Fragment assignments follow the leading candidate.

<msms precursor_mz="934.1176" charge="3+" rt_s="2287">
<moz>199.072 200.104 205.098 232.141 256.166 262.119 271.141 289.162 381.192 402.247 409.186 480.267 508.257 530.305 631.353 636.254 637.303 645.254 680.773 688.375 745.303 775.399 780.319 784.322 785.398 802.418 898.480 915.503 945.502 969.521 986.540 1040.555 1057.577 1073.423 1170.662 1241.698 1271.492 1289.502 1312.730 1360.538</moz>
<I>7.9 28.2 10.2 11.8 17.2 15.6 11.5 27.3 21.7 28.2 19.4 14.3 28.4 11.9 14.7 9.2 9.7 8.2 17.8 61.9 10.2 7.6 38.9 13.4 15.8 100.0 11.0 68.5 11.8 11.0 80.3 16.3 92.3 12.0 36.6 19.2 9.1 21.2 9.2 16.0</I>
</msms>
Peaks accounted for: 232.14 (y2 +GR); 289.16 (y3 +G); 402.25 (y4 +L); 530.31 (y5 +Q); 631.35 (y6 +T); 688.38 (y7 +G); 802.42 (y8 +N); 915.50 (y9 +L); 986.54 (y10 +A); 1057.58 (y11 +A); 1170.66 (y12 +I); 1241.70 (y13 +A); 1312.73 (y14 +A); 205.10 (b2 +GF); 262.12 (b3 +G); 409.19 (b4 +F); 508.26 (b5 +V); 637.30 (b6 +E); 1073.42 (b10); 1289.50 (b12 +SE); 1360.54 (b13 +A); 785.40 (y8-NH3); 898.48 (y9-NH3); 969.52 (y10-NH3); 1040.56 (y11-NH3); 1271.49 (b12-H2O); 381.19 (a4); 200.10 (AQ internal); 256.17 (AAI internal); 271.14 (AQA internal)
Rank 1: GFGFVEM[Oxidation]SSDSEAQAAIAALNGTQLGGR, 99%
Source protein: Putative RNA-binding protein RbpA (rbpA, A0A0K2GGK5)
Protein's organism: Nitrospira moscoviensis
Neutral mass: 2799.331 Da

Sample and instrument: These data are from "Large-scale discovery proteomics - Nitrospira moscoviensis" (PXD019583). The sample under study is from Nitrospira moscoviensis. Sample details: strain: M-1; genome: NZ_CP011801.1; material: cells; medium: NOB mineral salts medium with nitrite; setting: membrane bioreactor, steady state; extract: membrane protein fraction (DDM solubilised). Peptides were generated by digestion with trypsin. Spectra were acquired on Q Exactive.